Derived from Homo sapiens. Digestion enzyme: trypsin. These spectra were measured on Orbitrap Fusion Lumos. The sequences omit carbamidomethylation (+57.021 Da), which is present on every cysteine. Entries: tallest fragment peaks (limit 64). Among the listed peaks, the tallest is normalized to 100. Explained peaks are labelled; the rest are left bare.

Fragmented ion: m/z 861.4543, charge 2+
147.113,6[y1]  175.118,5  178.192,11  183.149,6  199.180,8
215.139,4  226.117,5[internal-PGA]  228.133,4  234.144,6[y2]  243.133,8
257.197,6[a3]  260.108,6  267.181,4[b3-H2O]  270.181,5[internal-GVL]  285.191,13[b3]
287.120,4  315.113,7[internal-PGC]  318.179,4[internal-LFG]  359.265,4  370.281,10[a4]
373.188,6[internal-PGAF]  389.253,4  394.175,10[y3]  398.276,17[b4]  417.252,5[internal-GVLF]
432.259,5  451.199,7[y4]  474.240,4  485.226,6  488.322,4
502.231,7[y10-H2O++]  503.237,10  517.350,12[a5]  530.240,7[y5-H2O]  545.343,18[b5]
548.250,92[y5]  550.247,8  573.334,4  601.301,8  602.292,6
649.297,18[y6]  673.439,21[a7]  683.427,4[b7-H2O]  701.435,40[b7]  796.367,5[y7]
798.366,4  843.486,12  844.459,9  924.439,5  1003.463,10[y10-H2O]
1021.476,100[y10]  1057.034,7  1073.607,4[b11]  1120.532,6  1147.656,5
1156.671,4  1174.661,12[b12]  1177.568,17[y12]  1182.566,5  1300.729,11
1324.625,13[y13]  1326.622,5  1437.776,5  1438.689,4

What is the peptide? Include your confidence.
#1 KGVLFGVPGAFTPGCSK (almost certain)

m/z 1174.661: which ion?
m/z 1174.661 represents b12, namely the first 12 residues (KGVLFGVPGAFT), charge 1+.

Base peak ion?
The peak at m/z 1021.476 comes from y10, that is, the last 10 residues (PGAFTPGCSK), charge 1+.

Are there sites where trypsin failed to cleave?
Missed cleavages: 1; C-terminal to K1.

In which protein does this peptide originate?
Peroxiredoxin-5, mitochondrial (PRDX5, P30044), residues 86 to 102.